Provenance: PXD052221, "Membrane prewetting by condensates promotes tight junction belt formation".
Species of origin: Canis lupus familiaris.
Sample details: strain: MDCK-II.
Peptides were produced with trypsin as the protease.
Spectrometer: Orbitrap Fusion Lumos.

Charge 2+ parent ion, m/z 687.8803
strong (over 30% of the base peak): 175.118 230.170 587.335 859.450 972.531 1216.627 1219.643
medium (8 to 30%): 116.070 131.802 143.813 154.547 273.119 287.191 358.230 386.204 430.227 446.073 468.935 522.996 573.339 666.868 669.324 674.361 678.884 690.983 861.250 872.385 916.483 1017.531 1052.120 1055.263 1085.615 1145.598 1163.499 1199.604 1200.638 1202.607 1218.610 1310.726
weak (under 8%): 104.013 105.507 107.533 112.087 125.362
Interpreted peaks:
175.118 → y1+
573.339 → y5+
916.483 → y9+
1017.531 → y10+
287.191 → b1+
358.230 → b2+
587.335 → b5+
674.361 → b6+
859.450 → b8+
972.531 → b9+
1085.615 → b10+
1200.638 → b11+
273.119 → y2-NH3+
386.204 → y3-NH3+
678.884 → p-H2O++
112.087 → R-NH3 immonium
230.170 → cleaved tag
Sequences that fit:
* [+229.1629]-GATGASQGLLDR: 99%
Modifications: a TMT 6/10/11-plex tag on the N-terminus; Theoretical neutral mass: 1373.7466 Da; Source protein: Syndecan (SDC1, A0A8C0NCG9); Organism: Canis lupus; Stretches of unproven order: G4-A5